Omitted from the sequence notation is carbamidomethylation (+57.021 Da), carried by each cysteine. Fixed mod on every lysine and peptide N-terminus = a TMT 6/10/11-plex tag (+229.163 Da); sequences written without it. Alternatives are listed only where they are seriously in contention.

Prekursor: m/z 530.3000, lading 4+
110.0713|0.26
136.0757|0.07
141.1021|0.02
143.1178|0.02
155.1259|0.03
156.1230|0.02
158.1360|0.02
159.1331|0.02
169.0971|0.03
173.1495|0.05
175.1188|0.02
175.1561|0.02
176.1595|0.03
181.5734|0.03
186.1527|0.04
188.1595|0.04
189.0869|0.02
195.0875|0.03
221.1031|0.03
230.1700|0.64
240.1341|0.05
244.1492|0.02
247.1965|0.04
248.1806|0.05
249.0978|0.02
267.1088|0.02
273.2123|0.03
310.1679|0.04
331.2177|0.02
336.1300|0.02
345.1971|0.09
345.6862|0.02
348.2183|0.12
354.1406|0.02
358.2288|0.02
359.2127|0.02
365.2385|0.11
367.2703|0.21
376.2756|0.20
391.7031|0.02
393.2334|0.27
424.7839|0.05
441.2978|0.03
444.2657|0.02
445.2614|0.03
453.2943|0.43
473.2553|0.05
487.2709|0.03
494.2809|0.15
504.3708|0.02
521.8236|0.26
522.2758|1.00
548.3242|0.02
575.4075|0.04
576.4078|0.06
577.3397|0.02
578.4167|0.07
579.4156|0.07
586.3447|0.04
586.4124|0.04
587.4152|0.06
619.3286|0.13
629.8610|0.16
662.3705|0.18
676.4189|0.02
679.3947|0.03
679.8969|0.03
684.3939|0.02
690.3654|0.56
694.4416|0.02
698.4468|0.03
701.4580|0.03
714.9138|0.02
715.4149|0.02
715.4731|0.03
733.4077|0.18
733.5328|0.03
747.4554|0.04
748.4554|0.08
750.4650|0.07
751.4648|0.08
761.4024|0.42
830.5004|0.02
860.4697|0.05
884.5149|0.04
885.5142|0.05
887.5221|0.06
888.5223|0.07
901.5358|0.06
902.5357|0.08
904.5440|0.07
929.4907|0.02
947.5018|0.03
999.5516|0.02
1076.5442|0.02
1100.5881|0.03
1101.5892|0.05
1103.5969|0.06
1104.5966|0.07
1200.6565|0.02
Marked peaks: 376.28 y1, 733.53 y2, 367.27 y2(2+), 424.78 y3(2+), 453.29 y4(2+), 521.82 y5(2+), 348.22 y5(3+), 586.34 y6(2+), 629.86 y7(2+), 679.39 y8(2+), 714.91 y9(2+), 393.23 b1, 522.28 b2, 619.33 b3, 690.37 b4, 761.40 b5, 860.47 b6, 947.50 b7, 1076.54 b8, 577.34 y6-H2O(2+), 929.49 b7-H2O, 365.24 a1, 494.28 a2, 662.37 a4, 733.41 a5, 141.10 internal PA-CO, 169.10 internal PA, 195.09 internal HG, 240.13 internal PAA, 249.10 internal EH-H2O, 267.11 internal EH, 336.13 internal SEH-H2O, 354.14 internal SEH, 110.07 imm. H, 136.08 imm. Y, 230.17 intact tag, 679.90 y8(2+) isotope, 715.41 y9(2+) isotope
Plausible peptides:
#1 YEPAAVSEHGDKK: 99%
Chemical formula: C86[13C]12H155N20[15N]3O28; Matched intensity: 71%; Bond coverage: 12 of 12; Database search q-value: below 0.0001; Taxon: Mus musculus; Neutral mass: 2117.171 Da; Residues the ladder does not order: none

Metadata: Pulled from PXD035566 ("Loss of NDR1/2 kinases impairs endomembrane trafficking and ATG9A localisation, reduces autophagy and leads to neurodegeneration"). The material is from Mus musculus. Conditions of this sample: strain: C57BL/6J background; material: hippocampus; time: postnatal day 20; extract: total proteome (phospho-enrichment flow-through), high-pH reversed-phase fraction; tmt mix: 5 control and 5 Ndr1/2 double knockout hippocampi; fraction: high-pH fraction 4. Digested with trypsin. Fragmentation: HCD; instrument: Orbitrap Eclipse.